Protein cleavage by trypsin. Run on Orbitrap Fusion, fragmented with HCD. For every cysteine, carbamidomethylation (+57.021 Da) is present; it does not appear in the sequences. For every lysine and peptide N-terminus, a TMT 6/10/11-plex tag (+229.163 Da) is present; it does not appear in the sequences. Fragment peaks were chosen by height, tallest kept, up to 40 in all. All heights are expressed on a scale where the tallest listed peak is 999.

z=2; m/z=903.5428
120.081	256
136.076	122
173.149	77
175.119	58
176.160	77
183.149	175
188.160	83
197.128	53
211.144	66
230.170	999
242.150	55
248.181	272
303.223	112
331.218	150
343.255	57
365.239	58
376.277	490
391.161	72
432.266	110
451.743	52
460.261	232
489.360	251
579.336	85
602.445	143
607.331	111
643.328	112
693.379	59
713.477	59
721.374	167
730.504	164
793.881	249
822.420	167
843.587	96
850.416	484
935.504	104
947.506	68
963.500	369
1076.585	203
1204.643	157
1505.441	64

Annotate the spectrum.
- 230.170: tag ion
- 376.277: y1
- 850.416: b5
- 963.500: b6
- 120.081: immonium F
- 489.360: y2
- 460.261: b2
- 1076.585: b7
- 721.374: b4
- 822.420: a5
- 730.504: y4
- 1204.643: b8
- 331.218: b1
- 602.445: y3
- 303.223: a1
- 607.331: b3
- 432.266: a2
- 935.504: a6
- 843.587: y5
- 579.336: a3
- 391.161: int(EFN)
- 713.477: y4-NH3
- 693.379: a4
- 242.150: int(IQ)

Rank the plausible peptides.
TEFNELIQLLK
Posterior probability: 0.99

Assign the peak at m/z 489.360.
m/z 489.360 corresponds to y2, i.e. the last 2 residues (LK), charge 1+.